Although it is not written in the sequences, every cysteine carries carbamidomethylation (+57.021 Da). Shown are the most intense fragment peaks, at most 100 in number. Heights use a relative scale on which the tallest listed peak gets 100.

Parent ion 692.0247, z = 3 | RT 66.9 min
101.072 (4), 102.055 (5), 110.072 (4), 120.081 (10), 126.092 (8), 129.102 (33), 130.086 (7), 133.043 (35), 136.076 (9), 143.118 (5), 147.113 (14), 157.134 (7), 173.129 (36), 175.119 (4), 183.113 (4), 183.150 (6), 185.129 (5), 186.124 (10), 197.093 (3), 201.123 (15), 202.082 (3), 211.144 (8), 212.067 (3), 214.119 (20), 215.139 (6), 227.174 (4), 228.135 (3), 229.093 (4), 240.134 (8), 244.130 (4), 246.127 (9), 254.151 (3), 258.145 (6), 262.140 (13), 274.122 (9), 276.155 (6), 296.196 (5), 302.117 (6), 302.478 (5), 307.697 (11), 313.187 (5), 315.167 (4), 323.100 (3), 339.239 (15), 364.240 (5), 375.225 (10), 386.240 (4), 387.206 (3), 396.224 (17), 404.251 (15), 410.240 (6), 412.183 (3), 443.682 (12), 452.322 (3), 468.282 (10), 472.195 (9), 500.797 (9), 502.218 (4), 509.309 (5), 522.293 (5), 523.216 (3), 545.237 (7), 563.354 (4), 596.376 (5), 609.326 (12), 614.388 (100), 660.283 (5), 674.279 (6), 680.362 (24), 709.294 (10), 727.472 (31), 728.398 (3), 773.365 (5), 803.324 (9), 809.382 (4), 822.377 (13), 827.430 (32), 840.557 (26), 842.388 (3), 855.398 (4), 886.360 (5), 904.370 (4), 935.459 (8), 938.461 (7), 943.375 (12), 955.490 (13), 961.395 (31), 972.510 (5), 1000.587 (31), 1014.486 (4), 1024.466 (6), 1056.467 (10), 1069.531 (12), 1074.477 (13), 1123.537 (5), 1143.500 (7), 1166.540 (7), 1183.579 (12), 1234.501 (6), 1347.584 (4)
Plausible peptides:
#1 [+27.9949]-CIKDEETGLCLLPLKEK [80%]
Measured neutral mass: 2073.052 Da
Peak assignments: 614.388 [y5], 133.043 [imm C(cam)], 129.102 [y1-H2O], 961.395 [b8], 1000.587 [y8], 727.472 [y6], 840.557 [y7], 339.239 [int(PLK)], 404.251 [y3], 147.113 [y1], 1074.477 [b9], 443.682 [b7-H2O^2], 943.375 [b8-H2O], 307.697 [y5^2], 1056.467 [b9-H2O], 468.282 [int(PLKE)], 472.195 [b8-H2O^2], 500.797 [y8^2], 803.324 [b6], 274.122 [a2], 211.144 [int(LP)], 130.086 [y1-NH3], 545.237 [b4], 1234.501 [b10], 258.145 [y2-H2O], 183.150 [int(LP-CO)], 276.155 [y2], 674.279 [b5], 302.117 [b2], 364.240 [y6^2], 886.360 [b7-H2O], 596.376 [y5-H2O], 102.055 [imm E], 227.174 [int(LL)], 1347.584 [b11], 244.130 [int(KD)], 386.240 [y3-H2O], 904.370 [b7], 502.218 [int(KDEE)], 387.206 [int(LCL)], 452.322 [int(LPLK)]

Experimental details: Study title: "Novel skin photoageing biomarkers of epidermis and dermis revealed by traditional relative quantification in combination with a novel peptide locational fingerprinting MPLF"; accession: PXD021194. The sample material stems from Homo sapiens. Sample details: material: skin epidermis. Proteolytic enzyme: trypsin. Peptides were fragmented with HCD and the spectra were recorded on Q Exactive.